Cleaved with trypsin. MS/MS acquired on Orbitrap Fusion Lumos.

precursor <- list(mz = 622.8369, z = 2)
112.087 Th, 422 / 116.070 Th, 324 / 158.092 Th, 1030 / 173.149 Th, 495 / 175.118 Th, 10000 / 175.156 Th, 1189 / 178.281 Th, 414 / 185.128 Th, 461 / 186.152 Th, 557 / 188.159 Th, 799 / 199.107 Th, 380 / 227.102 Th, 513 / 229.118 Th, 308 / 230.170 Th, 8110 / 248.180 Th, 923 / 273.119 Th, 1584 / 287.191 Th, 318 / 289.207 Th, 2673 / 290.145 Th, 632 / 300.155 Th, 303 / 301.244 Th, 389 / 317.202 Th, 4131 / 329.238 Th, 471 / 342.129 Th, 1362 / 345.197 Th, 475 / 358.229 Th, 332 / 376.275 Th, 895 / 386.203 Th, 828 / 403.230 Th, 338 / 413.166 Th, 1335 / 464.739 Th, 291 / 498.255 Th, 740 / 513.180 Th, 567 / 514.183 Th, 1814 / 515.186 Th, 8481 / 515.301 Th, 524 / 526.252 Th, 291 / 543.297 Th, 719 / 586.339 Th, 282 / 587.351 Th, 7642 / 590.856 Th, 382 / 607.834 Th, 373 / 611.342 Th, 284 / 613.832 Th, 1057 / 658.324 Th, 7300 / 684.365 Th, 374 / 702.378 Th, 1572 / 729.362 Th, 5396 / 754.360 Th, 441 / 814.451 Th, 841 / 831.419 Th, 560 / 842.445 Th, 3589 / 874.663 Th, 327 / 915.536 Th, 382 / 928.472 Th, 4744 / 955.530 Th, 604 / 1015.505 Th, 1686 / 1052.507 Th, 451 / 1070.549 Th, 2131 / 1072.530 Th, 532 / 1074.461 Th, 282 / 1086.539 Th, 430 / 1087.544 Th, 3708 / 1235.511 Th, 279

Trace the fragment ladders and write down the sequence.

With a charge of 2+, the precursor at m/z 622.8369 amounts to 1243.659 Da as a neutral molecule.

The y ladder begins at 19.018 (water plus a proton) and is read from the C-terminus:
y1 175.118: +156.100 = R
y2 290.145: +115.027 = D
y3 403.230: +113.085 = L/I
y5 587.351: +184.121 = possibly A + L/I (order not shown)
y6 702.378: +115.027 = D
y7 831.419: +129.041 = E
y8 928.472: +97.053 = P
From the final y ion to the full peptide (MH+): 316.19 = S with the terminal +229.16

b series | from N-terminus | start H+ (1.007):
b1 317.202: +316.195 = S with the terminal +229.16
b3 543.297: +226.095 = possibly E + P (order not shown)
b4 658.324: +115.027 = D
b5 729.362: +71.038 = A
b6 842.445: +113.083 = L/I
b7 955.530: +113.085 = L/I
b8 1070.549: +115.019 = D
Subtract the last b ion from the whole peptide (MH+, less water): 156.11 = R

The spectrum matches [+229.1629]-SPEDALLDR, whose calculated mass is 1243.661 Da. Caveat: nothing in these steps tells L from I.

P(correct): 99%
Fragment annotation:
mz,ion
175.118,y1
290.145,y2
403.230,y3
587.351,y5
702.378,y6
831.419,y7
928.472,y8
464.739,y8++
317.202,b1
543.297,b3
658.324,b4
729.362,b5
842.445,b6
955.530,b7
1070.549,b8
158.092,y1-NH3
273.119,y2-NH3
386.203,y3-NH3
684.365,y6-H2O
289.207,a1
515.301,a3
814.451,a6
613.832,prec-H2O++
185.128,int AL
199.107,int PE-CO
227.102,int PE
229.118,int LD
300.155,int DAL
342.129,int PED
413.166,int PEDA
526.252,int PEDAL
112.087,imm(R-NH3)
230.170,whole tag